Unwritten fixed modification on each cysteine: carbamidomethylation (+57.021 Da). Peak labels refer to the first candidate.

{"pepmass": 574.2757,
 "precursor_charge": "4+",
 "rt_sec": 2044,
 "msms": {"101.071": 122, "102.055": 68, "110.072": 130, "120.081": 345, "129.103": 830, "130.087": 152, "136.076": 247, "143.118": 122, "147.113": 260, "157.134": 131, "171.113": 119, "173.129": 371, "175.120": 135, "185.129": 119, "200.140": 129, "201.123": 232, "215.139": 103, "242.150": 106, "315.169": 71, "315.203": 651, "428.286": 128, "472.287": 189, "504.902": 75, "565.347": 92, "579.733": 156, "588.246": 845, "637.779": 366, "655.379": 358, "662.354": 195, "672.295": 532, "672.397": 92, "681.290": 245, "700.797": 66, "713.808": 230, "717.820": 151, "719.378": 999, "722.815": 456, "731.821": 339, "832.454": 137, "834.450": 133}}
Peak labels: y1 +K 147.113; y3 +PA 315.203; y4 +L 428.286; y6 +SM[+15.9949] 662.354; y7 +G 719.378; y8 +L 832.454; b2 +KA 200.140; b3 +D 315.169; b10 2+ 588.246; b11 2+ +V 637.779; b12 2+ +S 681.290; b13 2+ +T 731.821; y1-H2O 129.103; y1-NH3 130.087; y2-NH3 201.123; y7-CH4SO 655.379; b10-NH3 2+ 579.733; b12-H2O 2+ 672.295; b13-H2O 2+ 722.815; internal LG-CO 143.118; internal LG 171.113; internal TL 215.139; immonium E 102.055
Likeliest peptide: KADSEEERDDVSTLGSM[+15.9949]LPAK (prob. 99%)
Mods: oxidation on M17
Chemical formula: C93H156N26O39S
Precursor mass error: -0.3 ppm
Matched intensity: 73%
Backbone bonds with an ion: 11 of 20
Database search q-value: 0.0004
Source protein: Polyhomeotic-like protein 1 (PHC1, P78364)
Organism: Homo sapiens
Observed mass: 2293.074 Da

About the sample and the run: The material is from Homo sapiens. Recorded for this sample: strain: K562; genotype: expressing GFP-RING1B; treatment: vehicle (DMSO); extract: GFP-Trap pull-down. The protein sample was treated with trypsin for digestion. Tandem mass spectra were obtained on Q Exactive by means of HCD fragmentation.